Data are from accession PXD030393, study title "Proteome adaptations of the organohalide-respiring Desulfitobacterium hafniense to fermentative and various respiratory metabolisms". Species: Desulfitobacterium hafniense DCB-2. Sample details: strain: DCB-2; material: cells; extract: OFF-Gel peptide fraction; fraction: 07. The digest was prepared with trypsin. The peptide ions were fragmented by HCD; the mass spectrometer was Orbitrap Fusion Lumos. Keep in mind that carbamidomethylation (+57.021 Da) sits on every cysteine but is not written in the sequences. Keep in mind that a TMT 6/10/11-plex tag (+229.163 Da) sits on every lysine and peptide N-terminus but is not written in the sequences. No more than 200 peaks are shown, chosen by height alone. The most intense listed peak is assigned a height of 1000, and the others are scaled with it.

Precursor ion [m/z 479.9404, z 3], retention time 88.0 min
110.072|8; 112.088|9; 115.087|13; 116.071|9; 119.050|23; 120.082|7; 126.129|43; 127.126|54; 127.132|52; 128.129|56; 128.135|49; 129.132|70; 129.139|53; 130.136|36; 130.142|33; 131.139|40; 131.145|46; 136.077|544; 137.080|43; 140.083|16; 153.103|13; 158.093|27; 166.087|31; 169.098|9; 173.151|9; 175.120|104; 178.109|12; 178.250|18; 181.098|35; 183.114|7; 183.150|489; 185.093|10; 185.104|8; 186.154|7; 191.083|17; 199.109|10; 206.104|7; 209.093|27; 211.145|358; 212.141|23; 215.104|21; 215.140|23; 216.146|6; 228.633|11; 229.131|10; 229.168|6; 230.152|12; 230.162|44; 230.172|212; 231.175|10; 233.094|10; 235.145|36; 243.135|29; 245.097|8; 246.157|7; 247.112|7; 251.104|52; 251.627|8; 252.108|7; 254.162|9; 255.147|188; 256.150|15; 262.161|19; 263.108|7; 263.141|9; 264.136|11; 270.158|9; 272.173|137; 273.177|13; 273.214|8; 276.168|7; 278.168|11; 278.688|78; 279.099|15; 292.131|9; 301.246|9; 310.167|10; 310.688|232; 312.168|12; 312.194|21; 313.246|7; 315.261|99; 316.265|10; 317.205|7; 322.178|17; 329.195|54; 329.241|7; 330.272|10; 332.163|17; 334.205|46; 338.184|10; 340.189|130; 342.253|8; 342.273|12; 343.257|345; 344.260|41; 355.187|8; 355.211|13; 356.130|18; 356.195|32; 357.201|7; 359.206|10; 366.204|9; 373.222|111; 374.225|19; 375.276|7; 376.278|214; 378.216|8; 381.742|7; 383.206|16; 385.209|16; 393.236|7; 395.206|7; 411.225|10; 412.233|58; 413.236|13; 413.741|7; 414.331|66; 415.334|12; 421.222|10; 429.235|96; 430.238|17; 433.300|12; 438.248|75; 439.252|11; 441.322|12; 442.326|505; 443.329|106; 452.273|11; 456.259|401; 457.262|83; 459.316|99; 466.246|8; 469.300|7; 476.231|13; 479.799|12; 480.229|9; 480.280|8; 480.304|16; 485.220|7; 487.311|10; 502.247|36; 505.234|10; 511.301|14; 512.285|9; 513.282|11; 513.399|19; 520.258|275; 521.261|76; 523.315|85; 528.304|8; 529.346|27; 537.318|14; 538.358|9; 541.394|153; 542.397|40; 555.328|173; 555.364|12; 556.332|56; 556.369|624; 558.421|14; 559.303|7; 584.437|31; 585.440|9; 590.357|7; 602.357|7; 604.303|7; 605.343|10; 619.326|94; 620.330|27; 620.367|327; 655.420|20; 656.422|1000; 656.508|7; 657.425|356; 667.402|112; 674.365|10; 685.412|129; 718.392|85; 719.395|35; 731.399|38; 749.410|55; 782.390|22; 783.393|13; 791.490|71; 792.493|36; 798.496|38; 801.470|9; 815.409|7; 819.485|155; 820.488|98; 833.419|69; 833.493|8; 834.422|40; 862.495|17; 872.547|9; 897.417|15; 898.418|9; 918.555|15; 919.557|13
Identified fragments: 175.12: y1, 272.17: y2, 373.22: y3, 520.26: y4, 619.33: y5, 310.17: y5++, 782.39: y6, 897.42: y7, 343.26: b1, 442.33: b2, 541.39: b3, 656.42: b4, 819.49: b5, 918.56: b6, 158.09: y1-NH3, 254.16: y2-H2O, 255.15: y2-NH3, 355.21: y3-H2O, 356.20: y3-NH3, 178.11: y3-H2O++, 456.26: y4-CH4SO, 502.25: y4-H2O, 251.63: y4-H2O++, 555.33: y5-CH4SO, 278.17: y5-CH4SO++, 718.39: y6-CH4SO, 833.42: y7-CH4SO, 801.47: b5-H2O, 315.26: a1, 414.33: a2, 513.40: a3, 791.49: a5, 181.10: int(TP-H2O), 199.11: int(TP), 215.10: int(VD), 235.15: int(YV-CO), 247.11: int(VM[+15.9949]), 251.10: int(DY-CO), 263.14: int(YV), 279.10: int(DY), 112.09: imm(R-NH3), 136.08: imm(Y), 230.17: whole tag, 126.13: reporter ion, 127.13: reporter ion, 127.13: reporter ion, 128.13: reporter ion, 128.14: reporter ion, 129.13: reporter ion, 129.14: reporter ion, 130.14: reporter ion, 130.14: reporter ion, 131.14: reporter ion, 131.15: reporter ion, 137.08: imm(Y) M+1, 231.18: whole tag M+1, 252.11: int(DY-CO) M+1, 256.15: y2-NH3 M+1, 273.18: y2 M+1, 316.27: a1 M+1, 344.26: b1 M+1, 357.20: y3-NH3 M+1, 374.23: y3 M+1, 415.33: a2 M+1, 443.33: b2 M+1, 457.26: y4-CH4SO M+1, 521.26: y4 M+1, 542.40: b3 M+1, 556.33: y5-CH4SO M+1, 620.33: y5 M+1, 657.43: b4 M+1, 719.40: y6-CH4SO M+1, 783.39: y6 M+1, 792.49: a5 M+1, 820.49: b5 M+1, 834.42: y7-CH4SO M+1, 898.42: y7 M+1, 919.56: b6 M+1
Match: LVVDYVM[+15.9949]TPR, 0.99
Monoisotopic mass: 1436.7900 Da | Matched intensity: 60% | Organism: Desulfitobacterium hafniense | Order not fixed by the main ion series: none